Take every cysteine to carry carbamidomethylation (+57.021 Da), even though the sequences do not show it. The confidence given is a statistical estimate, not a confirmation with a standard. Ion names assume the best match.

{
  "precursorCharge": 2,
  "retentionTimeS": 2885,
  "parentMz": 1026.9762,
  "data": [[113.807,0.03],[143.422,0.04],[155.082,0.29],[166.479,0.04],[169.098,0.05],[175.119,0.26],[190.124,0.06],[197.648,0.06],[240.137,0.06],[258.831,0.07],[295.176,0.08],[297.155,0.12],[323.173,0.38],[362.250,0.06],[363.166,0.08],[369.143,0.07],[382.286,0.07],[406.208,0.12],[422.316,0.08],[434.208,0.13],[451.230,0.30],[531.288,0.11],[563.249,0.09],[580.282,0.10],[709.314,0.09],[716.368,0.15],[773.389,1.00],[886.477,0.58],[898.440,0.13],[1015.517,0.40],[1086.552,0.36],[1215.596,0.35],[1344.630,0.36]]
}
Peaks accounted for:
internal-PG 155.08
internal-PA 169.10
y1 175.12
internal-PGPA 323.17
y4 531.29
b6-NH3 563.25
b7 709.31
y6 716.37
y7 773.39
y8 886.48
y9 1015.52
y10 1086.55
y11 1215.60
y12 1344.63
Possible sequences:
* QEPGPAQ(deam)EEAELGGQNLER	more likely than not
* Q(deam)EPGPAQEEAELGGQNLER	less likely
Protein match: Break repair meiotic recombinase recruitment factor 1 (BRME1, Q0VDD7)

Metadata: Source organism: Homo sapiens. Digestion protease: trypsin. The experiment used HCD for fragmentation.